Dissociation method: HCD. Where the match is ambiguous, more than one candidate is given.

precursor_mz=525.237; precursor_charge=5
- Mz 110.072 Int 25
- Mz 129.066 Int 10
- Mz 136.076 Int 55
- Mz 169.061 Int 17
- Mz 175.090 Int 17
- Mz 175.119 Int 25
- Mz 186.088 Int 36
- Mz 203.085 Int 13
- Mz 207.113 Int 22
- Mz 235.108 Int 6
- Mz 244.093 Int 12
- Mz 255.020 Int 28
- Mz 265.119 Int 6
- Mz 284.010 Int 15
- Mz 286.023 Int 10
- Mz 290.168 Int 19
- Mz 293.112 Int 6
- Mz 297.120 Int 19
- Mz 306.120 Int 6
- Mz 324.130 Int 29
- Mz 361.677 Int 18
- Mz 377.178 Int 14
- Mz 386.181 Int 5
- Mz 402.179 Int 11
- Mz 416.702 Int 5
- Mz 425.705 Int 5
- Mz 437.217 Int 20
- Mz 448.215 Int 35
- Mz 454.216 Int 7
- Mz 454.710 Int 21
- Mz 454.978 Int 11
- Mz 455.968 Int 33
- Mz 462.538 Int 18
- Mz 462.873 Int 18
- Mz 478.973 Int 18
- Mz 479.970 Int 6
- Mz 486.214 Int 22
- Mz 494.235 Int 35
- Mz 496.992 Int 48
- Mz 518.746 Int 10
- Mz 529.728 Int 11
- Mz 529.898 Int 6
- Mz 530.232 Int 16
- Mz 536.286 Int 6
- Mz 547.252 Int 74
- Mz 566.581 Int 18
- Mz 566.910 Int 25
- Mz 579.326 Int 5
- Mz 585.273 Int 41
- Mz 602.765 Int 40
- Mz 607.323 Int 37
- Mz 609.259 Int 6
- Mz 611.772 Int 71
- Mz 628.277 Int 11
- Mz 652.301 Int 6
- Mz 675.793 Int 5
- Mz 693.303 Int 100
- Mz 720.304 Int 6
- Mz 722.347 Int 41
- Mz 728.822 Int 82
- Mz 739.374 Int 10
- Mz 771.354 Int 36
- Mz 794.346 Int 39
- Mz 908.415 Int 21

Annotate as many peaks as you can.
imm H at 110.072; imm Y at 136.076; b2-H2O at 169.061; int(MA-CO) at 175.090; y1 at 175.119; int(QG) at 186.088; int(MA) at 203.085; int(AY-CO) at 207.113; int(AY) at 235.108; int(DQ) at 244.093; int(YE-CO) at 265.119; int(YE) at 293.112; b3-H2O at 306.120; b3 at 324.130; b7 2+ at 361.677; y3 at 377.178; y6 2+ at 386.181; b8-H2O 2+ at 416.702; b8 2+ at 425.705; b4 at 437.217; y4 at 448.215; b9 2+ at 454.216; y7 2+ at 454.710; y11 3+ at 462.538; y11 3+ M+1 at 462.873; y12 3+ at 486.214; b5 at 494.235; y8 2+ at 518.746; y13 3+ at 529.898; y9 2+ at 547.252; a6 at 579.326; y5 at 585.273; y10-H2O 2+ at 602.765; b6 at 607.323; y10 2+ at 611.772; y11 2+ at 693.303; y12-NH3 2+ at 720.304; b7 at 722.347; y12 2+ at 728.822; y6 at 771.354; y13 2+ at 794.346; y7 at 908.415

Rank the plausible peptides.
  GEHIGLDQGQMAYEGQHWHASDR: very high, 99%

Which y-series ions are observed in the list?
y1, y3, y4, y5, y6, y7, y8, y9, y10, y11, y12 and y13.

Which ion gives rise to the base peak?
The ion y11 2+ accounts for m/z 693.303: the last 11 residues (YEGQHWHASDR), charge 2+.